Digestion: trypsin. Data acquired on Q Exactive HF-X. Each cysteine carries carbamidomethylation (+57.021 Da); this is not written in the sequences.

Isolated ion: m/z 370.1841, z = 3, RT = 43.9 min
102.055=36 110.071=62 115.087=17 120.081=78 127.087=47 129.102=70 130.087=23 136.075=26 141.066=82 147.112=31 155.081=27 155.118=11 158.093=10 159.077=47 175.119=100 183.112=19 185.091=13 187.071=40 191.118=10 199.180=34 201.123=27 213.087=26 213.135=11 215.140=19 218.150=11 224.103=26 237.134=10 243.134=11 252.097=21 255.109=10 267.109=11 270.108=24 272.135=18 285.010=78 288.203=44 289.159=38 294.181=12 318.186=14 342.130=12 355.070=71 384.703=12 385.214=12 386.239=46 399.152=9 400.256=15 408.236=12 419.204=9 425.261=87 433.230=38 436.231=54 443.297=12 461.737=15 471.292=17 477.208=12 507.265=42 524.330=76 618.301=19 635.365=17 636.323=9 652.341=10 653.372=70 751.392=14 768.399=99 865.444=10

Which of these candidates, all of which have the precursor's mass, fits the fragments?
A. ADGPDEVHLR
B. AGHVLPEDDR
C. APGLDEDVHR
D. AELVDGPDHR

A: ADGPDEVHLR.

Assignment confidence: high
Fragment assignments:
175.119,y1
288.203,y2
425.261,y3
213.135,y3²⁺
524.330,y4
653.372,y5
768.399,y6
384.703,y6²⁺
865.444,y7
433.230,y7²⁺
461.737,y8²⁺
187.071,b2
158.093,y1-NH3
408.236,y3-NH3
635.365,y5-H2O
318.186,y5-H2O²⁺
159.077,a2
270.108,DGP internal
342.130,PDE internal
399.152,GPDE internal
102.055,imm E
110.071,imm H